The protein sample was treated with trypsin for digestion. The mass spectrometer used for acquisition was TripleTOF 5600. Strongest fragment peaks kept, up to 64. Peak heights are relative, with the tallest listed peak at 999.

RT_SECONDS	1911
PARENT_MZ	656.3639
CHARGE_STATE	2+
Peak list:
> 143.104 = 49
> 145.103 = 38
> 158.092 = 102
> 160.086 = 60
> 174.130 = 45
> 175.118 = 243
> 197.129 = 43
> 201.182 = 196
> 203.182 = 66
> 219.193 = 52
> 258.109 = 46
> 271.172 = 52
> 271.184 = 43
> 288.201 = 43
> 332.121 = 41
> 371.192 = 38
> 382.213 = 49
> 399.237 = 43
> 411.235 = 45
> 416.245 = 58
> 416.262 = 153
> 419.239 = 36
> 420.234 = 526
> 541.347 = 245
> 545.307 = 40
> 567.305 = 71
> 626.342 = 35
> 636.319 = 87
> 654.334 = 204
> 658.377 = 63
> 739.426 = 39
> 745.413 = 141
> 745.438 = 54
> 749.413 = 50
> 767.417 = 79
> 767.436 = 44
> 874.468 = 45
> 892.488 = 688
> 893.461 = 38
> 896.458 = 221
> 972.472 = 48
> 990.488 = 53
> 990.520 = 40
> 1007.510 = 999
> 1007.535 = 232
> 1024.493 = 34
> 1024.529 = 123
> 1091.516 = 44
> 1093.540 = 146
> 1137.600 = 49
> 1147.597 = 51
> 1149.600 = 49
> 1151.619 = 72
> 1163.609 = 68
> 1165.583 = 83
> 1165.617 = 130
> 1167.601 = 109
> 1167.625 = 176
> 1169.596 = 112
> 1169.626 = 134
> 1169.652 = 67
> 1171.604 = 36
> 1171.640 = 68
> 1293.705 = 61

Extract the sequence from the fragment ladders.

Precursor m/z 656.3639 at 2+ works out to 1310.713 Da neutral mass.

Start at 19.018 (water plus a proton) and follow the y series from the C-terminus:
y1 175.118: +156.100 = R
y2 288.201: +113.083 = L/I
y3 416.262: +128.061 = Q
y4 545.307: +129.045 = E
y5 658.377: +113.070 = L/I
y6 745.413: +87.036 = S
y7 892.488: +147.075 = F
From the final y ion to the whole peptide (MH+): 419.23 = D with the terminal +304.21

b series, N-terminal end first, starting from the mass of a proton (1.007):
b1 420.234: +419.227 = D with the terminal +304.21
b2 567.305: +147.071 = F
b3 654.334: +87.029 = S
b4 767.417: +113.083 = L/I
b5 896.458: +129.041 = E
b6 1024.529: +128.071 = Q
b7 1137.600: +113.071 = L/I
Mass difference, last b ion to MH+ minus H2O: 156.11 = R

For the matched peptide, (itraq8)-DFSLEQLR, the calculated mass is 1310.714 Da. The steps do not tell L from I, so the letters chosen there are not shown by the ladders.

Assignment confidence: 0.99
Labelled peaks:
ion	m/z
y(1) +R	175.12
y(2) +L	288.20
y(3) +Q	416.26
y(4) +E	545.31
y(5) +L	658.38
y(6) +S	745.41
y(7) +F	892.49
b(1) +(itraq8)-D	420.23
b(2) +F	567.31
b(3) +S	654.33
b(4) +L	767.42
b(5) +E	896.46
b(6) +Q	1024.53
b(7) +L	1137.60
y(1)-17	158.09
y(2)-17	271.17
y(3)-17	399.24
y(7)-18	874.47
b(3)-18	636.32
b(4)-18	749.41
a(3)	626.34
a(4)	739.43
EQ internal	258.11
LEQ internal	371.19